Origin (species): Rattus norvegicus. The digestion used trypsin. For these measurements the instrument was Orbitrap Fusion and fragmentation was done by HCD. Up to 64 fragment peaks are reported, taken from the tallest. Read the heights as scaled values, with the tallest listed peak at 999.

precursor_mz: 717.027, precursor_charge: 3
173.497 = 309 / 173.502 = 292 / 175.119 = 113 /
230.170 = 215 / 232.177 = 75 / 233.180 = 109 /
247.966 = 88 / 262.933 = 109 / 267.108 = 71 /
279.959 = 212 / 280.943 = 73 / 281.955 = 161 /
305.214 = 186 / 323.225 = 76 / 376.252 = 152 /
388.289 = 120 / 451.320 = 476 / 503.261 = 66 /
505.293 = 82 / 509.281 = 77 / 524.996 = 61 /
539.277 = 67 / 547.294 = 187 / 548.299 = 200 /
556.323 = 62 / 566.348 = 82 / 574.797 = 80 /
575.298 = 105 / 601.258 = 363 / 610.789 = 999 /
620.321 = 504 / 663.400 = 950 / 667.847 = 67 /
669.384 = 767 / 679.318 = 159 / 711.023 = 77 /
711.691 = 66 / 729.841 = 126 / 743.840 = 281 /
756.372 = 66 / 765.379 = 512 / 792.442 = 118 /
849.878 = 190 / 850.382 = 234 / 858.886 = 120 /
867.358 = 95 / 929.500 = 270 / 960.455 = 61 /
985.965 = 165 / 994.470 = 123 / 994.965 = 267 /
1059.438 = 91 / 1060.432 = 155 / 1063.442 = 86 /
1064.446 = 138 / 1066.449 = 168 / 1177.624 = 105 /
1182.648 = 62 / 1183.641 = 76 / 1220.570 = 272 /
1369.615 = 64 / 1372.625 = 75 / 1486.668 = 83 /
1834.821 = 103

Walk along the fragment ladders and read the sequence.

Precursor neutral mass is 2148.059 Da (m/z 717.027, charge state 3+).

In the y series, reading runs from the C-terminus and begins at water plus a proton (19.018):
y1 451.320: +432.302 = K(+304.21)
y2 566.348: +115.028 = D
y3 663.400: +97.052 = P
y4 792.442: +129.042 = E
y5 929.500: +137.058 = H
Subtract the last y ion from the whole peptide (MH+): 1219.57 = an open gap

In the b series, reading runs from the N-terminus and begins at a proton (1.007):
b1 376.252: +375.245 = A with the terminal +304.21
b2 505.293: +129.041 = E
b3 620.321: +115.028 = D
b? 1220.570: +600.249 = an open gap
b? 1486.668: +266.098 = possibly E + H
MH+ less water exceeds the last b ion by 644.39, corresponding to an open gap

Combined: (tmtpro)-AED[gap 600.249]HEPDK(tmtpro). These steps give only the mass of each gap.

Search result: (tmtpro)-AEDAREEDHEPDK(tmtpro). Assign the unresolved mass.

AREED weighs 600.250, for the gap of 600.249.
Whole peptide: calculated 2148.058 Da, measured 2148.059.

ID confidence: confident
Assignments:
451.320	y1
566.348	y2
663.400	y3
792.442	y4
929.500	y5
765.379	y10^2
376.252	b1
505.293	b2
620.321	b3
1220.570	b8
610.789	b8^2
679.318	b9^2
1486.668	b10
743.840	b10^2
849.878	b12^2
756.372	y10-H2O^2
711.023	parent-H2O^3
267.108	int. HE
305.214	cleaved tag
850.382	b12^2 isotope